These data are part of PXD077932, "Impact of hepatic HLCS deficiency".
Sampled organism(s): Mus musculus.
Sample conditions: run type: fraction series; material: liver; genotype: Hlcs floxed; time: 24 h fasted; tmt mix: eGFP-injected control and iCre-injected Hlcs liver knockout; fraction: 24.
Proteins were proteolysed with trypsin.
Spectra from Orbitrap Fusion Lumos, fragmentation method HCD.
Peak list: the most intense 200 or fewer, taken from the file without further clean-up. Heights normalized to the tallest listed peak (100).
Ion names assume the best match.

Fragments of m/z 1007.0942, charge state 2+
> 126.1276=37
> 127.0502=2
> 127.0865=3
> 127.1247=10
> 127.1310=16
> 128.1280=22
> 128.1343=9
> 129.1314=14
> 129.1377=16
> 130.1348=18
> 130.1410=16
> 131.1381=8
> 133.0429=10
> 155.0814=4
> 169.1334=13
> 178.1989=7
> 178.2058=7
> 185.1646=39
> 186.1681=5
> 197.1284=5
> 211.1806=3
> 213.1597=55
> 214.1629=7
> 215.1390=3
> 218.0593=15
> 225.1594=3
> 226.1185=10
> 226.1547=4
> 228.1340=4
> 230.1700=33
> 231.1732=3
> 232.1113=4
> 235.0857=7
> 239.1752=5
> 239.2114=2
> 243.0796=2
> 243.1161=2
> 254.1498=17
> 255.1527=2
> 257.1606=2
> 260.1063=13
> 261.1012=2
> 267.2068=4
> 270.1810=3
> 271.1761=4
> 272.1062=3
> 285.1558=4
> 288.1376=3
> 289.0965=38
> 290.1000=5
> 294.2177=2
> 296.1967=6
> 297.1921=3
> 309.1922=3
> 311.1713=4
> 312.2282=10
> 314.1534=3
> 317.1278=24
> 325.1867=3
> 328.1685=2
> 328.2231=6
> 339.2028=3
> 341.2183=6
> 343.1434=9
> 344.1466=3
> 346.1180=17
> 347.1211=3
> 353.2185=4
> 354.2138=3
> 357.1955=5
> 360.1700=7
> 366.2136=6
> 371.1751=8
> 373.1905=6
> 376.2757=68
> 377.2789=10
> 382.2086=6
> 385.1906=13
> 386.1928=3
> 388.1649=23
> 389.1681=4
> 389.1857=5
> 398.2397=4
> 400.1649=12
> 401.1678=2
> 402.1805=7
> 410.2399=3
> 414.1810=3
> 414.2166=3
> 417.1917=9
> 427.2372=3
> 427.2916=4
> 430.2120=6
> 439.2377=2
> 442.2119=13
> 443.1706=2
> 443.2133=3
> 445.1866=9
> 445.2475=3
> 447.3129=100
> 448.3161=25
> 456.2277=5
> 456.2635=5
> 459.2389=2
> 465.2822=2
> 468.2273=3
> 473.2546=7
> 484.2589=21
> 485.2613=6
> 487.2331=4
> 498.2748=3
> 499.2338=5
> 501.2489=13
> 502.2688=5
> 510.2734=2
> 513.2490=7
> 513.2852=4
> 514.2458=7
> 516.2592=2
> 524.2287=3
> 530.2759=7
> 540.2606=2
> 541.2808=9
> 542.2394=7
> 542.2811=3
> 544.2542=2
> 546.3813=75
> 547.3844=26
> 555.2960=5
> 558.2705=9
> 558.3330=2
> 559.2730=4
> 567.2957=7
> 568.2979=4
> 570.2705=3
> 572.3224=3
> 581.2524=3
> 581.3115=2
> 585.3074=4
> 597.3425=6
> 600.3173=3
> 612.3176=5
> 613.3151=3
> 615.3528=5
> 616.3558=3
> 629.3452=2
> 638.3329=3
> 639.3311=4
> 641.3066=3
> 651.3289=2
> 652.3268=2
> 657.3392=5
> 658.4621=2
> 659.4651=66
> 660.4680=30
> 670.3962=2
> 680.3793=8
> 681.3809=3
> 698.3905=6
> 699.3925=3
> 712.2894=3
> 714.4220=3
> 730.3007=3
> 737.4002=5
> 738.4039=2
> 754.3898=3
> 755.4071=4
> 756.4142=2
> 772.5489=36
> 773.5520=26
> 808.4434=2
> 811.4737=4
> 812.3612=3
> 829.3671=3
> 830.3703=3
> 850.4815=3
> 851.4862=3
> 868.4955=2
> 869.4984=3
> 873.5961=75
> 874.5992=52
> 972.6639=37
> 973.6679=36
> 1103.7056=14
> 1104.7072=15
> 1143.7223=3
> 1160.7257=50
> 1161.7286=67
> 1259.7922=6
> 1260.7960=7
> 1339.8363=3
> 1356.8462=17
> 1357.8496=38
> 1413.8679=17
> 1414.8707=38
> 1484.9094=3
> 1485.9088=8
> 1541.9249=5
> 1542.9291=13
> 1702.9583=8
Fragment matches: 447.3129 = y(2), 546.3813 = y(3), 873.5961 = y(6), 376.2757 = y(1), 1161.7286 = y(9) M+1, 659.4651 = y(4), 213.1597 = b(2), 874.5992 = y(6) M+1, 1160.7257 = y(9), 185.1646 = a(2), 289.0965 = internal C(cam)GA, 126.1276 = reporter ion, 972.6639 = y(7), 772.5489 = y(5), 973.6679 = y(7) M+1, 230.1700 = cleaved tag, 660.4680 = y(4) M+1, 773.5520 = y(5) M+1, 547.3844 = y(3) M+1, 448.3161 = y(2) M+1, 317.1278 = internal VC(cam)G, 388.1649 = internal VC(cam)GA, 128.1280 = reporter ion, 484.2589 = internal PVGMV, 130.1348 = reporter ion, 1356.8462 = y(11), 254.1498 = internal GPV, 1413.8679 = y(12), 346.1180 = internal C(cam)GAG, 130.1410 = reporter ion, 129.1377 = reporter ion, 127.1310 = reporter ion, 218.0593 = internal C(cam)G, 1104.7072 = y(8) M+1, 1103.7056 = y(8), 129.1314 = reporter ion, 385.1906 = internal PVGM, 260.1063 = internal VC(cam), 169.1334 = internal PV-CO, 133.0429 = imm C(cam), 127.1247 = reporter ion, 377.2789 = y(1) M+1, 312.2282 = b(3), 226.1185 = internal AGP, 128.1343 = reporter ion, 131.1381 = reporter ion, 214.1629 = b(2) M+1, 1260.7960 = y(10) M+1, 485.2613 = internal PVGMV M+1, 1259.7922 = y(10), 328.2231 = internal TLL, 430.2120 = internal LVC(cam)G, 373.1905 = internal LVC(cam), 197.1284 = internal PV, 1541.9249 = y(14), 389.1857 = internal GMVT, 290.1000 = internal C(cam)GA M+1, 657.3392 = b(7), 186.1681 = a(2) M+1, 427.2916 = internal VTLL, 155.0814 = internal GP, 311.1713 = internal GPVG, 585.3074 = internal PVGMVT, 232.1113 = internal VC(cam)-CO, 389.1681 = internal VC(cam)GA M+1, 639.3311 = b(7)-H2O, 386.1928 = internal PVGM M+1, 754.3898 = b(8), 215.1390 = internal TL, 600.3173 = b(6), 127.0865 = internal GP-CO, 231.1732 = cleaved tag M+1, 288.1376 = internal VGM, 572.3224 = a(6), 445.2475 = internal MVTL, 347.1211 = internal C(cam)GAG M+1, 1484.9094 = y(13), 325.1867 = internal AGPV, 629.3452 = a(7), 255.1527 = internal GPV M+1, 294.2177 = b(3)-H2O
Potential peptides:
* VLVC(cam)GAGPVGMVTLLVAK(tmt) - near certain, 99%
Formula: C88[13C]4H162N21[15N]O23S2
Precursor mass error: +0.5 ppm
Protein match: Sorbitol dehydrogenase (Sord, Q64442)
Protein positions: 176-193